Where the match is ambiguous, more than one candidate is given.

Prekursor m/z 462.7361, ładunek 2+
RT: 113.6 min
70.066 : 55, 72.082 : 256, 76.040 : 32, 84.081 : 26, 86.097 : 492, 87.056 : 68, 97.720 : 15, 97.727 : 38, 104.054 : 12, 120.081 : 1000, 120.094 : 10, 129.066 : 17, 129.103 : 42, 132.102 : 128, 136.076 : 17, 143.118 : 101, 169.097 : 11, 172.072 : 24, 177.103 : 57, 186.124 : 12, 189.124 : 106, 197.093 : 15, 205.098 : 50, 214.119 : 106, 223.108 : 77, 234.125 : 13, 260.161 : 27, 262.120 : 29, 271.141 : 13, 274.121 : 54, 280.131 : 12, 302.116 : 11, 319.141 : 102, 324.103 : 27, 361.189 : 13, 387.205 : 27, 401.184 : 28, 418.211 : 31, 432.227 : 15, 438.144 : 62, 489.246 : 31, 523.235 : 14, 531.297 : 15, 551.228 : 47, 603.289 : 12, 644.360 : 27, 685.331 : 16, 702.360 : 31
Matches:
- VNFGINGFG - high, 95%
PTMs: none
Formula: C43H61N11O12
Theoretical neutral mass: 923.4501 Da
Explained intensity: 71%
Cleavages seen: 7 of 8
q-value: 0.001
Protein: Glyceraldehyde-3-phosphate dehydrogenase (NEMVEDRAFT_v1g243086, A7S5Y2)
Residues: 2-10
Species: Nematostella vectensis
Stretches of unproven order: V1-N2
Interpreted peaks:
  76.040 y1 +G
  223.108 y2 +F
  280.131 y3 +G
  214.119 b2 +VN
  361.189 b3 +F
  418.211 b4 +G
  531.297 b5 +I
  702.360 b7 +NG
  205.098 y2-H2O
  262.120 y3-H2O
  197.093 b2-NH3
  401.184 b4-NH3
  685.331 b7-NH3
  186.124 a2
  172.072 internal NG
  319.141 internal NFG
  432.227 internal NFGI
  72.082 immonium V
  86.097 immonium L/I
  87.056 immonium N
  120.081 immonium F

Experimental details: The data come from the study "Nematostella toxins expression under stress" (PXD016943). Sample source (organism): Nematostella vectensis. The peptides come from proteins digested with trypsin. The measurements used Q Exactive as the mass spectrometer and HCD for fragmentation.